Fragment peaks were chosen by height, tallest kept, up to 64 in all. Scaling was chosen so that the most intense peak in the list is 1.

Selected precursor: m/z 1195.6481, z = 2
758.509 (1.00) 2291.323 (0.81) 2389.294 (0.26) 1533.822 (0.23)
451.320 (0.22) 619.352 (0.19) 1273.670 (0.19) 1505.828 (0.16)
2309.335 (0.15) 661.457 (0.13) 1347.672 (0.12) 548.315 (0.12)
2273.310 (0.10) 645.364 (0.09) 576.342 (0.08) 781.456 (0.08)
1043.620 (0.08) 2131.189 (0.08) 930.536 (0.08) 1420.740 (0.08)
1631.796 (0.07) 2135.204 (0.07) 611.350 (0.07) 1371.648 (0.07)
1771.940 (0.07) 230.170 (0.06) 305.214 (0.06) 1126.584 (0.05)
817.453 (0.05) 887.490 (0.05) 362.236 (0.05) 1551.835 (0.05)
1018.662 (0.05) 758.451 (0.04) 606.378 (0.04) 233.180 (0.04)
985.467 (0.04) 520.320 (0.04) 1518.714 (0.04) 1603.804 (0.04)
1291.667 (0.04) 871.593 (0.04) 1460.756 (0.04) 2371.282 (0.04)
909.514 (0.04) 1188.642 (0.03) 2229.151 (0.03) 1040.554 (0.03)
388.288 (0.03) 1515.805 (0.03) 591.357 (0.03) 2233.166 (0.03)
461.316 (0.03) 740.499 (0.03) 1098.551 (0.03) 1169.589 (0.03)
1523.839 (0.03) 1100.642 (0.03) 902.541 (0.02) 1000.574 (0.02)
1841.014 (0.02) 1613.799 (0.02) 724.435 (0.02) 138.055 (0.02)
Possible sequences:
* (+304.21)-GWAPTLIGYSMQGLC(+57.02)K(+304.21) - confident
Mods: a TMTpro tag on the N-terminus, carbamidomethylation on C15 and a TMTpro tag on K16
Error: +1.4 ppm
Bond coverage: 13 of 15
Protein match: Solute carrier family 25 member 3 (Slc25a3, P16036)
Protein positions: 116-131
Organism: Rattus norvegicus
Observed mass: 2389.282 Da
Stretches of unproven order: P4-T5, Y9-S10
Labelled peaks: y1 451.320, y2 611.350, y3 724.435, y4 781.456, y5 909.514, y6 1040.554, y9 1347.672, y10 1460.756, y13 1771.940, b1 362.236, b2 548.315, b3 619.352, b5 817.453, b6 930.536, b7 1043.620, b8 1100.642, a2 520.320, a3 591.357, a6 902.541, internal PTLIGY 645.364, tag ion 305.214

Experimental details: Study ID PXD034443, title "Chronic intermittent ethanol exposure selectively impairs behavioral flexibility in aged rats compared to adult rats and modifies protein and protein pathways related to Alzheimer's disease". The material is from Rattus norvegicus. Proteins were subjected to digestion with trypsin. Instrument used: Q Exactive HF.